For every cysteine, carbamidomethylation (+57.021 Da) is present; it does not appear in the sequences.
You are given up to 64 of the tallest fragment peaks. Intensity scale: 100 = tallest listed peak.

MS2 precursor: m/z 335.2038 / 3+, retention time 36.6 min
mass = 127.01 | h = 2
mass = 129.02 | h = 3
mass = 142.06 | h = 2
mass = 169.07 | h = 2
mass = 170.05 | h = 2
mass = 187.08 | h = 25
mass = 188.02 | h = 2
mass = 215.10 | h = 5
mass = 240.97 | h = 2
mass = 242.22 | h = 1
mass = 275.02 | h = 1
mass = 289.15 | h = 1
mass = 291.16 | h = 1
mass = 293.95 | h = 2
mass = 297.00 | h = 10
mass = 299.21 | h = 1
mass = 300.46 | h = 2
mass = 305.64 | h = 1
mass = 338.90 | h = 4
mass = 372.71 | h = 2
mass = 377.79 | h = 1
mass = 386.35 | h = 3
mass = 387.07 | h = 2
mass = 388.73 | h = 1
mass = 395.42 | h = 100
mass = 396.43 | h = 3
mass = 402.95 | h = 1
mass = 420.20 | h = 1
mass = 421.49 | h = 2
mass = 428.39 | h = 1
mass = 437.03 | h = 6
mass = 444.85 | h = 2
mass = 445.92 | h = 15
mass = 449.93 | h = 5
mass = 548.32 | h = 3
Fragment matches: a(2) = 187.08, b(2) = 215.10, y(7)³⁺ = 297.00, y(5)²⁺ = 338.90, y(6)²⁺ = 395.42, b(7)²⁺ = 437.03, y(7)²⁺ = 444.85, y(4) = 548.32
Candidate peptides:
* DVLKKCKI (99%)
Mods: only the fixed ones
Precursor error: -0.0 ppm
Intensity explained: 71%
From protein: Dihydroorotate dehydrogenase (quinone), mitochondrial (ura3, P32747)
Location: 321-328

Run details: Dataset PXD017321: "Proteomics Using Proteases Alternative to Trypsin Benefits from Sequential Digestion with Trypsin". Organism of origin: Schizosaccharomyces pombe OY26. Sample details: strain: oy26; material: whole cell lysate; extract: in-gel digest with AspN. Peptides were produced with Asp-N as the protease. For these measurements the instrument was LTQ Orbitrap Elite and fragmentation was done by CID. The fragment scans are low resolution (about ±0.5 m/z).